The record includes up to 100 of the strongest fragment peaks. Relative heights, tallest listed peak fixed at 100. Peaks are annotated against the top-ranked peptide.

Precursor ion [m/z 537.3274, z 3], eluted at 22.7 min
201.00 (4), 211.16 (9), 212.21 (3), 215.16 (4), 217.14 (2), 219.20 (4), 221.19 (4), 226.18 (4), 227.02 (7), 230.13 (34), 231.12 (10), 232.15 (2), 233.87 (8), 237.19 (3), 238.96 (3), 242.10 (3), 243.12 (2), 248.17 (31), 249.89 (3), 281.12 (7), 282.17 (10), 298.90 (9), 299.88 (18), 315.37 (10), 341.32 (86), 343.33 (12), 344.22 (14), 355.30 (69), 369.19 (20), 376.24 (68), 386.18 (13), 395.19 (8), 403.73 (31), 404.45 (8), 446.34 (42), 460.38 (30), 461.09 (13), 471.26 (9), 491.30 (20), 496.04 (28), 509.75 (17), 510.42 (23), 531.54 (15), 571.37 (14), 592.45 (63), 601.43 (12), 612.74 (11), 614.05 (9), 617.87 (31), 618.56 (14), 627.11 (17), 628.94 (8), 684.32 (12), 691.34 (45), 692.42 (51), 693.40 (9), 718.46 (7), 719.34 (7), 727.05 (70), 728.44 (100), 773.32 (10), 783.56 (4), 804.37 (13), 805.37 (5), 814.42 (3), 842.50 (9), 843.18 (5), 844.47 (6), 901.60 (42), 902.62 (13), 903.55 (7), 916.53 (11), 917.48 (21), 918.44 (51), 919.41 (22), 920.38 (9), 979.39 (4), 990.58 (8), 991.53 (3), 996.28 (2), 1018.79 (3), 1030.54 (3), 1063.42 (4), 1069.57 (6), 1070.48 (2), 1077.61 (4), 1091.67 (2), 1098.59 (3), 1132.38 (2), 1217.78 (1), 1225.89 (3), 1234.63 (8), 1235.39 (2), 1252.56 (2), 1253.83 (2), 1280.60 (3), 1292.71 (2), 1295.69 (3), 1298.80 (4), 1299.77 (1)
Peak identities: {"y(1) +K[+229.1629]": 376.24, "y(2) +D": 491.30, "y(3) +T": 592.45, "y(4) +V": 691.34, "y(5) +L": 804.37, "y(6) +P": 901.60, "y(7) +E": 1030.54, "y(9)^2 +PP": 612.74, "b(1) +[+229.1629]-R": 386.18, "b(4)^2 +PPE": 355.30, "b(5)^2 +P": 403.73, "b(6)^2 +L": 460.38, "b(7) +V": 1018.79, "b(7)^2": 509.75, "b(9) +TD": 1234.63, "b(9)^2": 617.87, "b(4)-17": 692.42, "precursor-18^3": 531.54, "b(4)-17+i": 693.40, "y(5)+i": 805.37, "y(6)+i": 902.62}
Match: [+229.1629]-RPPEPLVTDK[+229.1629], 99%
PTMs: a TMT 6/10/11-plex tag on the N-terminus and a TMT 6/10/11-plex tag on K10
Chemical formula: C67[13C]8H126N16[15N]2O20
Matched intensity: 37%
Bonds covered: 8 of 9
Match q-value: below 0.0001
Source protein: All-trans-retinol 13,14-reductase (Retsat, Q64FW2)
Residues whose order the peaks leave open: none

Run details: The origin of the sample is Mus musculus. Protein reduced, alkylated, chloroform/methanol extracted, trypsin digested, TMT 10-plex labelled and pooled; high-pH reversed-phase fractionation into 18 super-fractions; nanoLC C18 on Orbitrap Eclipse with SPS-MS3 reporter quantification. Cleavage enzyme: trypsin. Note that the instrument was Orbitrap Eclipse. Fragment m/z values are accurate only to about 0.5.